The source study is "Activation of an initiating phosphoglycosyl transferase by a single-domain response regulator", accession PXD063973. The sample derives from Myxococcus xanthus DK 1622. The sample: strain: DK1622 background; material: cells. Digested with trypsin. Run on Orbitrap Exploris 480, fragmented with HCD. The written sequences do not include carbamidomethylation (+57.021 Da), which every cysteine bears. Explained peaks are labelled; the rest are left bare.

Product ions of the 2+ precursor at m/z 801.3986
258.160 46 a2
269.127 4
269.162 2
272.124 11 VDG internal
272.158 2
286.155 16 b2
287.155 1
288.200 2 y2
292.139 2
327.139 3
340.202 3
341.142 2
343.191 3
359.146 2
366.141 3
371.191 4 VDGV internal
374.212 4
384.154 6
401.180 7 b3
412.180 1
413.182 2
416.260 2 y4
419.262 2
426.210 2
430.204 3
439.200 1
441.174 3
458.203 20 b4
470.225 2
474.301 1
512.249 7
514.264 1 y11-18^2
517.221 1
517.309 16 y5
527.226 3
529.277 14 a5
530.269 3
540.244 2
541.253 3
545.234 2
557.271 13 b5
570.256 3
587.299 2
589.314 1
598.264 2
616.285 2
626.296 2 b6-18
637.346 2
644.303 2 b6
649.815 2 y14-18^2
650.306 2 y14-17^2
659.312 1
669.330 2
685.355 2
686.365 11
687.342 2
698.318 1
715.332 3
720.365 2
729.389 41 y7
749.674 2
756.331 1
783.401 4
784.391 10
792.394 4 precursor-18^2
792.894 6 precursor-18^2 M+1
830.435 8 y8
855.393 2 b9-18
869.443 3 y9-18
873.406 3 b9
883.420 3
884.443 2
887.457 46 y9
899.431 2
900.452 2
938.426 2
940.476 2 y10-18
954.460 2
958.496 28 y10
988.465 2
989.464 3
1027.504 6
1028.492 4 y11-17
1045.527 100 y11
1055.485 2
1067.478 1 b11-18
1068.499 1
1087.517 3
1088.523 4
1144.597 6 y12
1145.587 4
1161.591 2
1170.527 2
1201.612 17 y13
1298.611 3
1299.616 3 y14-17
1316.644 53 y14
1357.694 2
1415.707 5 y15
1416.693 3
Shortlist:
1. WVDGVSAGTPDTGALR | 0.99
Mods: none
Calculated monoisotopic mass: 1600.7845 Da
Bonds covered: 12 of 15
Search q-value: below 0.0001
Taxon: Myxococcus xanthus
Residues whose order the peaks leave open: P10-D11, G13-A14, L15-R16